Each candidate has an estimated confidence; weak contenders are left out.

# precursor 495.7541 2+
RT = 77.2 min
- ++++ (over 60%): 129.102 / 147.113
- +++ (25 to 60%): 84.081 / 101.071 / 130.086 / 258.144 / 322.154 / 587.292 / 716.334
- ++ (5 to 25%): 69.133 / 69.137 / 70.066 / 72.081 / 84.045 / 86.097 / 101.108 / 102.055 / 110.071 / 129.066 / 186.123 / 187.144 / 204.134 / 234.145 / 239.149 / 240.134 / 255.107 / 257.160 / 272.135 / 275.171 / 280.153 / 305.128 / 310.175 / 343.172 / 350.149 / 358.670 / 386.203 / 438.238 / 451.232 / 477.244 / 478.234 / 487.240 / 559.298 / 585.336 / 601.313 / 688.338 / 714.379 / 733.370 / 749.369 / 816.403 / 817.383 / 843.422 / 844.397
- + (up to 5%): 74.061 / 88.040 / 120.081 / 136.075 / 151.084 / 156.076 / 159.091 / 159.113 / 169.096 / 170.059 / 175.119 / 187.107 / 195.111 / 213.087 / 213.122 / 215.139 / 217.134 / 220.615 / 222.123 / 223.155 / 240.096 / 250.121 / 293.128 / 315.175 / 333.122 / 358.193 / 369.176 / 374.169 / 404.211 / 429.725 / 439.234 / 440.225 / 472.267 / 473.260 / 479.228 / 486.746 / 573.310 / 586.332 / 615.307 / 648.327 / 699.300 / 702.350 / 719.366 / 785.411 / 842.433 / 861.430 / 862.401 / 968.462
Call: DRAPFEQK
Certainty: firm, 99%
Other candidates: n/a
Modified residues: none | Calculated monoisotopic mass: 989.4930 Da | Matched intensity: 65% | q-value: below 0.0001 | From protein: High mobility group protein B2 (hmgb2b, Q66IB6) | Residues: 142-149 | Measured neutral mass: 989.494 Da
Peak annotations:
  70.066 Imm-P
  84.045 Imm-E-18
  84.081 Imm-K-17
  88.040 a1
  101.071 Imm-Q
  101.108 Imm-K
  102.055 Imm-E
  120.081 Imm-F
  129.102 y1-18
  130.086 y1-17
  147.113 y1
  220.615 b4(2+)
  255.107 b2-17
  257.160 y2-18
  258.144 y2-17
  272.135 b2
  275.171 y2
  315.175 a3
  343.172 b3
  358.670 b6(2+)
  374.169 int(PFE)
  386.203 y3-18
  404.211 y3
  429.725 y7-17(2+)
  438.238 y7(2+)
  440.225 b4
  472.267 int(RAPF)
  486.746 prec-18(2+)
  487.240 prec-17(2+)
  559.298 a5
  587.292 b5
  648.327 y5
  688.338 a6
  699.300 b6-17
  702.350 y6-17
  716.334 b6
  719.366 y6
  816.403 a7
  844.397 b7
Likely also present: TIRVDEAGK, 2+, precursor 494.77. Ions: y2 204.134, b2 215.139, b5 585.336, b6 714.379, b7 785.411, b8 842.433

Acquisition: Sample: Danio rerio. Recorded for this sample: material: whole brain homogenate. The digest was prepared with trypsin. For these measurements the instrument was Q Exactive.